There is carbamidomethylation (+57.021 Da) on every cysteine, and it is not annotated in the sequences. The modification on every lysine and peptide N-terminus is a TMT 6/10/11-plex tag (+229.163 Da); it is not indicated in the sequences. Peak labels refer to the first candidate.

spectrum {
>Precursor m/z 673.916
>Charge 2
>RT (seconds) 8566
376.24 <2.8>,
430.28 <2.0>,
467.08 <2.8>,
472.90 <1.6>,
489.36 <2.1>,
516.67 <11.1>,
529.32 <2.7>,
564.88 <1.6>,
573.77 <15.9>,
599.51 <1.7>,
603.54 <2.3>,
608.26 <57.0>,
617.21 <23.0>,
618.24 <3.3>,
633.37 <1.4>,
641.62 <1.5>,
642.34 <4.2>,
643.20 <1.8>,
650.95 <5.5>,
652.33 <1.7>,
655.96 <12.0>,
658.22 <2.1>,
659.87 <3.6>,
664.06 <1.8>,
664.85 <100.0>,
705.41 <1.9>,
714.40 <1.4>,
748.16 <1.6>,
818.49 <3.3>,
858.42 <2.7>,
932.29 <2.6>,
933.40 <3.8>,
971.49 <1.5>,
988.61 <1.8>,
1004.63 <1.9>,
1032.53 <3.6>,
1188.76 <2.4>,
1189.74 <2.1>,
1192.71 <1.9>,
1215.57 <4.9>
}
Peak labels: y1 +K at 376.24, y2 +L at 489.36, y5 +LSE at 818.49, b3 +EAV at 529.32, b4 +L at 642.34, b6 +SE at 858.42, precursor-H2O++ at 664.85, b4 iso1 at 643.20
Possible peptides:
#1 EAVLSELK | 95%
Theoretical neutral mass: 1345.8223 Da
Matched intensity: 39%
Bonds covered: 4 of 7
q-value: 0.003
Cleavage: one end was not made by the enzyme
Order not fixed by the main ion series: E1-V3, S5-E6

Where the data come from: The sample comes from Rattus norvegicus. Experimental condition: strain: Han Wistar (RjHan:WI); time: 12 weeks on diet; diet: CDAA and CSAA animals mixed in one TMT plex. Proteins were proteolysed with trypsin. How were the spectra acquired? On Orbitrap Fusion Lumos, using CID. Fragments were measured at unit resolution, so match them within 0.5 m/z.